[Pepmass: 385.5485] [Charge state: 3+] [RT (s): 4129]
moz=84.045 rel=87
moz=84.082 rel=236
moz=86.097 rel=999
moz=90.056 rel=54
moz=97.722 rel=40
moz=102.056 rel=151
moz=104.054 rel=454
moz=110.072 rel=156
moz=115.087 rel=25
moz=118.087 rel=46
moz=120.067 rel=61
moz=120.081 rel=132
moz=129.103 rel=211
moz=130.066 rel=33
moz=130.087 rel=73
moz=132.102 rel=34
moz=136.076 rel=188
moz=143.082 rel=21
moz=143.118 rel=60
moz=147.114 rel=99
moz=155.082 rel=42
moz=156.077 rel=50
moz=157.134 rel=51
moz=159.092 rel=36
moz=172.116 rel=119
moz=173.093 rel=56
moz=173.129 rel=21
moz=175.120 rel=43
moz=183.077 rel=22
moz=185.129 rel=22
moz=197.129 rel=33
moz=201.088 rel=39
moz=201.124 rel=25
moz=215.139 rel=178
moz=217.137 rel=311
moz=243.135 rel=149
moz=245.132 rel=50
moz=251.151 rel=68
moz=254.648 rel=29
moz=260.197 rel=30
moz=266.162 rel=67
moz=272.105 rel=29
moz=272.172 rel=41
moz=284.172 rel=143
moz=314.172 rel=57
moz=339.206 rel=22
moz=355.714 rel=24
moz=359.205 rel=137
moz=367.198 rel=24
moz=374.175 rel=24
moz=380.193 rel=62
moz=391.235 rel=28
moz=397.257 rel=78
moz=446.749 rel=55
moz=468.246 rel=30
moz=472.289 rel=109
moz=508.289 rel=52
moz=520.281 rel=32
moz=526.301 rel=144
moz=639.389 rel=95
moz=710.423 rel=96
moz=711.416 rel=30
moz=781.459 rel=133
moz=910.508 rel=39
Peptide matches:
* MLEAALELHK | very high, 99%
Chemical formula: C51H87N13O15S; Error: +6.2 ppm; Explained intensity: 75%; Species: Nematostella vectensis; Measured neutral mass: 1153.624 Da; Order not shown by the fragments: M1-L2
Fragment matches: y1 (147.11); y2 (284.17); y3 (397.26); y4 (526.30); y5 (639.39); y6 (710.42); y6++ (355.71); y7 (781.46); y7++ (391.24); y8 (910.51); b2 (245.13); b3 (374.18); y1-H2O (129.10); y1-NH3 (130.09); y2-H2O (266.16); y4-H2O (508.29); y4-H2O++ (254.65); y8-H2O++ (446.75); a2 (217.14); AA-CO internal (115.09); AA internal (143.08); AL-CO internal (157.13); EA-CO internal (173.09); EA-H2O internal (183.08); AL internal (185.13); EA internal (201.09); LE-CO internal (215.14); LE internal (243.14); LH internal (251.15); LEA internal (314.17); ELH internal (380.19); E-H2O immonium (84.05); K-NH3 immonium (84.08); L/I immonium (86.10); E immonium (102.06); M immonium (104.05); H immonium (110.07)

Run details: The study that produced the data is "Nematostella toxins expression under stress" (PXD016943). The sample was obtained from Nematostella vectensis. The study asks how abiotic stress affects venom (toxin) production in the sea anemone Nematostella vectensis from populations along a latitudinal cline. For proteomics, female polyps from a Massachusetts and a North Carolina population were exposed to a combined stress (heat, salinity, UV) or kept at control conditions, and their proteomes were compared by label-free quantification, with control and stress samples run in pairs and technical triplicates. Proteins were digested with trypsin. MS/MS on Q Exactive, fragmentation by HCD.